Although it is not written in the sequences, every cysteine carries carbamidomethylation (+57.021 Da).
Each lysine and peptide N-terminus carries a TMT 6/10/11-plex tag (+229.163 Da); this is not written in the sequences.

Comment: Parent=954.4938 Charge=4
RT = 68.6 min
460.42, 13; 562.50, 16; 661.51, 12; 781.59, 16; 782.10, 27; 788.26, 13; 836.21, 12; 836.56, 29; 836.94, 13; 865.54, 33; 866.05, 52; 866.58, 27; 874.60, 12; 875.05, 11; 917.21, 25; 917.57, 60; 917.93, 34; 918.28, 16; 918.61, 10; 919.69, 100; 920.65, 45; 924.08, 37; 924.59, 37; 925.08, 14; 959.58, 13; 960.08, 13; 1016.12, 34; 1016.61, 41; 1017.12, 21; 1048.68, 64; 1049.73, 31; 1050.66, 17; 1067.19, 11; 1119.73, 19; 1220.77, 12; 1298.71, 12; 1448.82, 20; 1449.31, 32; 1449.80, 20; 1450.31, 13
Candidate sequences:
1. VENHYDFQDIASVVALTQTYATAEPFIDAK, probable, 90%
Modified residues: only the fixed ones
Elemental formula: C168[13C]8H266N38[15N]2O54
Monoisotopic mass: 3813.9507 Da
Precursor mass error: -1.2 ppm
Intensity explained: 42%
Bond coverage: 9 of 29
Precursor neutral mass: 3813.946 Da
Residues the ladder does not order: V1-A11, S12-V13, A15-L16, T17-A21, P25-I27, D28-K30
Ion assignments: 460.42 = y(6)(2+), 562.50 = y(3), 781.59 = b(11)(2+), 874.60 = b(13)(2+), 919.69 = y(6), 920.65 = y(6) isotope, 924.08 = b(14)(2+), 959.58 = b(15)(2+) or a(6), 1016.12 = b(16)(2+), 1048.68 = y(7), 1049.73 = y(7) isotope, 1119.73 = y(8), 1220.77 = y(9), 1448.82 = b(24)(2+)

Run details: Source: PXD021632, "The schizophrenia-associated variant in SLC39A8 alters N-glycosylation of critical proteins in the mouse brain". The study asks whether the schizophrenia-associated A391T variant of the manganese transporter SLC39A8 changes protein N-glycosylation in the brain, using homozygous knock-in mice compared with wild type. Cortex N-glycopeptides from several mice were enriched, TMT-labelled, pooled and fractionated by high-pH reversed phase. These runs are fractions of one multiplexed pool. Sample details: organism: Mus musculus; material: cerebral cortex; time: adult; extract: N-glycopeptides (HILIC and multi-lectin enrichment, PNGase F deglycosylated); fraction: 12. Digestion enzyme: trypsin. The instrument was Orbitrap Fusion Lumos, and the fragmentation method was CID. Fragment m/z values are accurate only to about 0.5.